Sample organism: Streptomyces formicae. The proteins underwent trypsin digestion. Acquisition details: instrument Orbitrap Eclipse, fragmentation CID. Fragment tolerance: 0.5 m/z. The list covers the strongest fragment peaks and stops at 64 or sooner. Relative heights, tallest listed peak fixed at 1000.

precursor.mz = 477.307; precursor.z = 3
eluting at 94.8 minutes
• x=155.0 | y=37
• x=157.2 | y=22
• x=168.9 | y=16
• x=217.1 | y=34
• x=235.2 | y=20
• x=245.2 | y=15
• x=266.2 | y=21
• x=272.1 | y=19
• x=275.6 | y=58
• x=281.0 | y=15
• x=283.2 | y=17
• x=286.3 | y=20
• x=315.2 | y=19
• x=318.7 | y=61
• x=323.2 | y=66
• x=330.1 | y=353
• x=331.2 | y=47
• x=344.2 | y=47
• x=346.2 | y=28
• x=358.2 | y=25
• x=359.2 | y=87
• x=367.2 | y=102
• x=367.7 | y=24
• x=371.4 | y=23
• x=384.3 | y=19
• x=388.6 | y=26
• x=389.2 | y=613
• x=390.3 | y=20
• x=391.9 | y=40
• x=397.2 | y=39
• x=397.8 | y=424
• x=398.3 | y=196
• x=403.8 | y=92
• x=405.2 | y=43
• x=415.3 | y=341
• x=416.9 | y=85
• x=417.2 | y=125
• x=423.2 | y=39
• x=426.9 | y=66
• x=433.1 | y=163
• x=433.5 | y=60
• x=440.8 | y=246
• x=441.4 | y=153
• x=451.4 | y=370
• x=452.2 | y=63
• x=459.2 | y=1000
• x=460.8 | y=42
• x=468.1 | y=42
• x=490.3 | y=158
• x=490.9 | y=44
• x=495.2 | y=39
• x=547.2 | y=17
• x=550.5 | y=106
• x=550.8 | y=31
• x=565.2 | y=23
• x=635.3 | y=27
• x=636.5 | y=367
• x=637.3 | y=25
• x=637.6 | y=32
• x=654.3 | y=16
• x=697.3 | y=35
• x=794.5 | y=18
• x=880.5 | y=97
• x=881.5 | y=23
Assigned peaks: {"y1 +K[+304.2071]": 451.4, "y2 +V": 550.5, "y4 +PF": 794.5, "y4^2": 397.8, "b3 +[+304.2071]-FLA": 636.5, "b4^2 +P": 367.2, "b5 +F": 880.5, "b5^2": 440.8, "b6^2 or y6^2": 490.3, "b3+i": 637.3, "b5+i": 881.5}
Proposed peptides:
#1 [+304.2071]-FLAPFVK[+304.2071] (confidence 99%)
Formula: C59[13C]14H114N10[15N]4O14
Theoretical neutral mass: 1428.8990 Da
Bonds covered: 4 of 6
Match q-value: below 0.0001
Organism: Streptomyces formicae